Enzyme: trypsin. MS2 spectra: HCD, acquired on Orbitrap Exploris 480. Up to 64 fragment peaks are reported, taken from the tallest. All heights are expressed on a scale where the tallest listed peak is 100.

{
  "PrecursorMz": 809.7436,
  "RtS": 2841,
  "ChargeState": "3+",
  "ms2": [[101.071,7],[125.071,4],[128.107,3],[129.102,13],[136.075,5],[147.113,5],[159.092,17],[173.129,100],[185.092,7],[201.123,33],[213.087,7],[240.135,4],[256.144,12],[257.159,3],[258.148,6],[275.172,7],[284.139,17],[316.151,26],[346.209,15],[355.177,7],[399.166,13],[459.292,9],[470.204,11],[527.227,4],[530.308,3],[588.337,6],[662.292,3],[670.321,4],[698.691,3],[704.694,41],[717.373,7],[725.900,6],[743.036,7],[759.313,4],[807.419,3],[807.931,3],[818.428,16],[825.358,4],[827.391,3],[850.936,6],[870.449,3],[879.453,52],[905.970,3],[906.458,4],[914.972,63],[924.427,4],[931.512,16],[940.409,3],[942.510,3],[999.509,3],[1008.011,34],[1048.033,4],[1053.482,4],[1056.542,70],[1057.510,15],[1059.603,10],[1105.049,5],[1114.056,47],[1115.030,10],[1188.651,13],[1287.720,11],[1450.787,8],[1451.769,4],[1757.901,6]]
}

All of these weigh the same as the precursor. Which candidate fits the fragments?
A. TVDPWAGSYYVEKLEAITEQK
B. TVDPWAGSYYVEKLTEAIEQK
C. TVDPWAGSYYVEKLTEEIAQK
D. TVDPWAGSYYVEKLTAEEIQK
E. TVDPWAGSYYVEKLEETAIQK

C, sequence TVDPWAGSYYVEKLTEEIAQK. A count of matched b and y ions gives 21 for A, 23 for B, 25 for C, 22 for D and 22 for E.

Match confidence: firm
Matched peaks:
ion	m/z
y1	147.11
y2	275.17
y3	346.21
y4	459.29
y5	588.34
y6	717.37
y7	818.43
y8	931.51
y9	1059.60
y9(2+)	530.31
y10	1188.65
y11	1287.72
y12	1450.79
y12(2+)	725.90
y13(2+)	807.42
y14(2+)	850.94
y15	1757.90
y15(2+)	879.45
y16(2+)	914.97
y17(2+)	1008.01
y18(2+)	1056.54
y18(3+)	704.69
y19(2+)	1114.06
y19(3+)	743.04
b2	201.12
b3	316.15
b6	670.32
y1-18	129.10
y2-17	258.15
y15-18(2+)	870.45
y16-18(2+)	905.97
y16-17(2+)	906.46
y18-17(2+)	1048.03
y19-18(2+)	1105.05
a2	173.13
internal-DP-28	185.09
internal-DP	213.09
internal-PW-28	256.14
internal-PW	284.14
internal-PWA	355.18
internal-DPW	399.17
internal-DPWA	470.20
internal-PWAGSY	662.29
imm. Q	101.07
imm. Y	136.08
imm. W	159.09